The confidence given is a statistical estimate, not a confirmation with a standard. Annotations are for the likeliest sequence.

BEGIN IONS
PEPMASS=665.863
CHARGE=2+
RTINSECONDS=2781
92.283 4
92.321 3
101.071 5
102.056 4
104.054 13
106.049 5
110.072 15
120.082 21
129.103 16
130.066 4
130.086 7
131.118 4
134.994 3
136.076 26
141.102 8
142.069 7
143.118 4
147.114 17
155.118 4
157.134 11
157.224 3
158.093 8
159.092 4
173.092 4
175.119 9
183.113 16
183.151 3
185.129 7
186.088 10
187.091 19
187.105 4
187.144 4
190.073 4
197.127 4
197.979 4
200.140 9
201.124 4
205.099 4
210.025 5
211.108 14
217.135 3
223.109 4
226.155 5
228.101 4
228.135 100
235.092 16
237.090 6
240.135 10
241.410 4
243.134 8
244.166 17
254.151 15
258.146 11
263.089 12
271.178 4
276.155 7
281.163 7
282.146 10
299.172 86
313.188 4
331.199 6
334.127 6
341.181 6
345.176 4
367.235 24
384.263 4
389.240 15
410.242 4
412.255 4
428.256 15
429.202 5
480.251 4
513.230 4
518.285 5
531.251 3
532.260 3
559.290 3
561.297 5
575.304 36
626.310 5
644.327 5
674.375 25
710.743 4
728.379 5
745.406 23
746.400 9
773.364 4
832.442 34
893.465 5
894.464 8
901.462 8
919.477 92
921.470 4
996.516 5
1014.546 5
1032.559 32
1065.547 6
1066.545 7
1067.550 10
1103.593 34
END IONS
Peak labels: 147.11 -> y1, 276.16 -> y2, 389.24 -> y3, 518.29 -> y4, 575.30 -> y5, 674.38 -> y6, 745.41 -> y7, 832.44 -> y8, 919.48 -> y9, 1032.56 -> y10, 1103.59 -> y11, 228.14 -> b2, 299.17 -> b3, 412.26 -> b4, 129.10 -> y1-18, 130.09 -> y1-17, 258.15 -> y2-18, 728.38 -> y7-17, 901.46 -> y9-18, 1014.55 -> y10-18, 211.11 -> b2-17, 281.16 -> b3-18, 282.15 -> b3-17, 200.14 -> a2, 271.18 -> a3, 384.26 -> a4, 157.13 -> int(AL-28), 158.09 -> int(NA-28), 183.11 -> int(LS-18), 185.13 -> int(AL), 186.09 -> int(NA), 201.12 -> int(LS), 243.13 -> int(EL), 345.18 -> int(SSAV), 429.20 -> int(GELE), 102.06 -> Imm-E
Peptide call: LNALSSAVGELEK
Estimated probability: 0.99
Competing matches: n/a
PTMs: none
Formula: C57H99N15O21
Calculated mass: 1329.7140 Da
Intensity explained: 60%
Backbone bonds with an ion: 11 of 12
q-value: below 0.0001
From protein: MICOS complex subunit MIC60 (FUG_LOCUS541945, A0A2H3HHQ8)
Protein positions: 426-438
Observed mass: 1329.711 Da

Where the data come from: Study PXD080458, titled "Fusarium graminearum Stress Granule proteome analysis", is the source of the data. The sample was obtained from Fusarium graminearum. Recorded for this sample: extract: stress granule-enriched fraction. The protein sample was treated with trypsin for digestion. Spectrometer: Q Exactive.